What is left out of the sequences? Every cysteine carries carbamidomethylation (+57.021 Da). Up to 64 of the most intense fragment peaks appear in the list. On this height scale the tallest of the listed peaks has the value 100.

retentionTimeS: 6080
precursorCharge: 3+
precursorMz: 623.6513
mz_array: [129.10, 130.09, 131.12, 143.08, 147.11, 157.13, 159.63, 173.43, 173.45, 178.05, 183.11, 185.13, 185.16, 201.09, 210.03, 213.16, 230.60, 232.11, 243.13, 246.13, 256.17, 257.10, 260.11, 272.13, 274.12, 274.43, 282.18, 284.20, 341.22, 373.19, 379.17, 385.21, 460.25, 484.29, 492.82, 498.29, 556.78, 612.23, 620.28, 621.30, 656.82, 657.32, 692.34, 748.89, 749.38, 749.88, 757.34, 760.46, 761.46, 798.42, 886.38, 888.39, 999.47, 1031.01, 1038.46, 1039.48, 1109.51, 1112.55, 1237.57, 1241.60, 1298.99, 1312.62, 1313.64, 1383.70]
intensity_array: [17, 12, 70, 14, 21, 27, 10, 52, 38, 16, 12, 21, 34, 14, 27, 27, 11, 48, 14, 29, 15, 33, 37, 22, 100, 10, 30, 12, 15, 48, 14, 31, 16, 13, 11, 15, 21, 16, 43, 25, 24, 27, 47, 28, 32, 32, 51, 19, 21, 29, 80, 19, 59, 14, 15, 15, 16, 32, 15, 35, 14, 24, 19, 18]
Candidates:
* LCVLAAELLEHCNAQK | 99%
Calculated monoisotopic mass: 1867.9284 Da; Error: +1.9 ppm; Cleavages seen: 12 of 15; Protein match: Tudor domain-containing protein 1 (Tdrd1, Q99MV1); Observed mass: 1867.932 Da
Explained peaks:
| m/z | ion |
|---|---|
| 129.10 | y(1)-H2O |
| 130.09 | y(1)-NH3 |
| 143.08 | internal AA |
| 147.11 | y(1) |
| 157.13 | internal LA-CO |
| 185.13 | internal LA |
| 185.16 | internal VL-CO |
| 201.09 | internal AE |
| 213.16 | internal VL |
| 232.11 | internal CV-CO |
| 243.13 | internal EL |
| 246.13 | a(2) |
| 256.17 | internal LAA |
| 260.11 | internal CV |
| 272.13 | internal AAE |
| 274.12 | b(2) |
| 284.20 | internal VLA |
| 373.19 | b(3) |
| 379.17 | y(6) 2+ |
| 385.21 | internal LAAE |
| 460.25 | y(4) |
| 556.78 | y(9) 2+ |
| 620.28 | y(5) |
| 621.30 | y(10) 2+ |
| 656.82 | y(11) 2+ |
| 657.32 | y(11) 2+ 13C |
| 692.34 | y(12) 2+ |
| 748.89 | y(13) 2+ |
| 749.38 | y(13) 2+ 13C |
| 749.88 | y(13) 2+ 13C2 |
| 757.34 | y(6) |
| 798.42 | y(14) 2+ |
| 886.38 | y(7) |
| 999.47 | y(8) |
| 1112.55 | y(9) |
| 1241.60 | y(10) |
| 1312.62 | y(11) |

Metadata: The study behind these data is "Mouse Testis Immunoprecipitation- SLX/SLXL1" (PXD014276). Origin (species): Mus musculus. Recorded for this sample: material: testis lysate; treatment: SLX/SLXL1 antibody immunoprecipitation. Digestion was done with trypsin. How were the ions fragmented? By HCD.